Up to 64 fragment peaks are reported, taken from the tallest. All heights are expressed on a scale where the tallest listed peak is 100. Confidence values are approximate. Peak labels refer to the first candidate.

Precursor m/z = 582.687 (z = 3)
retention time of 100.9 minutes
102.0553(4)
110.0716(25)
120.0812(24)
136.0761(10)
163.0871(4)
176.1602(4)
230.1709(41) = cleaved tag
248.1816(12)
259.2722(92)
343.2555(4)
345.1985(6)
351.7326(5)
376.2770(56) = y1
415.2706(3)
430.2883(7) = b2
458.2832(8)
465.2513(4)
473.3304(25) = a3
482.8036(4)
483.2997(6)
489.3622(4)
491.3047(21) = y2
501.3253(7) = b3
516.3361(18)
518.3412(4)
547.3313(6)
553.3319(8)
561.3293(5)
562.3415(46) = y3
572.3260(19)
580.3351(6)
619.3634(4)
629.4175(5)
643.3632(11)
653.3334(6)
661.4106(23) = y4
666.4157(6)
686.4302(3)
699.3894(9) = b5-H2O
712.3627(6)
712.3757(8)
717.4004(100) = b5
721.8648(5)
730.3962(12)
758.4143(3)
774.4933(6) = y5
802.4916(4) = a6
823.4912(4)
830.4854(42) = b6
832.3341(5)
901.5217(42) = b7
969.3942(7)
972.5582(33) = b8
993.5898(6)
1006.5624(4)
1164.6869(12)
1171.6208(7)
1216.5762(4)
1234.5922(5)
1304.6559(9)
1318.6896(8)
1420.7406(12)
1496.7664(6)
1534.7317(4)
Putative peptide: [TMT6plex]-SIATDIAALVADK[TMT6plex]
Certainty: low, 50%
Could also be: [TMT6plex]-SIATDIAAIVADK[TMT6plex] [low, 50%]

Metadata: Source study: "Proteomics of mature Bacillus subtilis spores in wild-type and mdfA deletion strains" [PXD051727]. Organism of origin: Bacillus subtilis PY79. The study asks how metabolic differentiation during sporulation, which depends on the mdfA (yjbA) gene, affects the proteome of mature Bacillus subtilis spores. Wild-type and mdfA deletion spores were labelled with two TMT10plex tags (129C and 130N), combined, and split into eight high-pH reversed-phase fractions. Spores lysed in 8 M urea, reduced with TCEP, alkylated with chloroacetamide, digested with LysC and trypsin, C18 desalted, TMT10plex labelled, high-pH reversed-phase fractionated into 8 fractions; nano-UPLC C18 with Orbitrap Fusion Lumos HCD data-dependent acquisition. Sample conditions: strain: PY79; material: mature spores; extract: high pH reversed-phase peptide fraction; fraction: 5. Protease: trypsin.